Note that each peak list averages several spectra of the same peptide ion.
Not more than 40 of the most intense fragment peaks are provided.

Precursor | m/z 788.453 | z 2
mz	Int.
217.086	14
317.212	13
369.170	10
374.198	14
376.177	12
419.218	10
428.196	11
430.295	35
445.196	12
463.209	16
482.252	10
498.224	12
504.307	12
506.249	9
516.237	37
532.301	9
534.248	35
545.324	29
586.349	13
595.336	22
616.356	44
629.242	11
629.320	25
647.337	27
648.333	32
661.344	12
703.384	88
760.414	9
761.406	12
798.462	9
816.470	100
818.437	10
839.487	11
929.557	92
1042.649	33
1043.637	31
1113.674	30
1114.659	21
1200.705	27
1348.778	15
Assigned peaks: 317.212 [y3] | 430.295 [y4] | 545.324 [y5] | 616.356 [y6] | 703.384 [y7] | 816.470 [y8] | 929.557 [y9] | 1042.649 [y10] | 1113.674 [y11] | 1200.705 [y12] | 376.177 [b3] | 463.209 [b4] | 534.248 [b5] | 647.337 [b6] | 760.414 [b7] | 798.462 [y8-H2O] | 445.196 [b4-H2O] | 516.237 [b5-H2O] | 629.320 [b6-H2O] | 506.249 [a5] | 419.218 [internal-FSAL] | 1043.637 [y10 iso1] | 1114.659 [y11 iso1]
Ranked matches:
* EVFSALILSADILGK | 99%
PTMs: none | Calculated mass: 1574.8920 Da | Matched intensity: 76%

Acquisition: Source species: Zea mays. Fragmentation technique: CID.